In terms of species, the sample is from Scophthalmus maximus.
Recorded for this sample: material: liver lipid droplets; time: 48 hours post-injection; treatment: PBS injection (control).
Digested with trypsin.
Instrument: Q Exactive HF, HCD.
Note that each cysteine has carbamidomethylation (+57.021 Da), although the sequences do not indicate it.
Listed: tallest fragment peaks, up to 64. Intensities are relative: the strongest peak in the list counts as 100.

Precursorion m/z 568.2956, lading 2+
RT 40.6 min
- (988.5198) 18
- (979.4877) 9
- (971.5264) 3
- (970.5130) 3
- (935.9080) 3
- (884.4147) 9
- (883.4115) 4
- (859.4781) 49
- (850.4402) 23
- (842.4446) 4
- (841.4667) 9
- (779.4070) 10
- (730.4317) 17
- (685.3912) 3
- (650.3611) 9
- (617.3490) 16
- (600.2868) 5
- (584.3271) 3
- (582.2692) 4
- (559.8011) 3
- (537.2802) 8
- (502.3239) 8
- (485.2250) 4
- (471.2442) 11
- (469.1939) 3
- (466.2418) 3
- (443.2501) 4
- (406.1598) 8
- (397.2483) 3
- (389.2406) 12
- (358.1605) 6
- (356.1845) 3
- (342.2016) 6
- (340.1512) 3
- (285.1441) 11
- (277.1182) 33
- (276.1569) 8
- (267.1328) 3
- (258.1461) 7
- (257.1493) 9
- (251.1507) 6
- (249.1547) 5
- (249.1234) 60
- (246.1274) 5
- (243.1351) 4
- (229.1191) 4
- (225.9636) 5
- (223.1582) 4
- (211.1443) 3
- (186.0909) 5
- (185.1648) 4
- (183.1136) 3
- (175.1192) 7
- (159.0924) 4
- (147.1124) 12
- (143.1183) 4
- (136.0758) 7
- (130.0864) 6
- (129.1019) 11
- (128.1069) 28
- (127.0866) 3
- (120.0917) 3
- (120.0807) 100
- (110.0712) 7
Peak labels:
147.1124 → y1 +K
276.1569 → y2 +E
389.2406 → y3 +I
502.3239 → y4 +I
617.3490 → y5 +D
730.4317 → y6 +I
859.4781 → y7 +E
988.5198 → y8 +E
277.1182 → b2 +FE
406.1598 → b3 +E
129.1019 → y1-H2O
130.0864 → y1-NH3
258.1461 → y2-H2O
841.4667 → y7-H2O
970.5130 → y8-H2O
249.1234 → a2
229.1191 → ID internal
243.1351 → EI internal
340.1512 → EID-H2O internal
342.2016 → IDI internal
358.1605 → EID internal
471.2442 → EIDI internal
120.0807 → immonium F
Candidate sequences:
1) FEEIDIIEK (99%)
Modifications: none
Calculated mass: 1134.5809 Da
Explained intensity: 63%
Bond coverage: 8 of 8
Order not fixed by the main ion series: none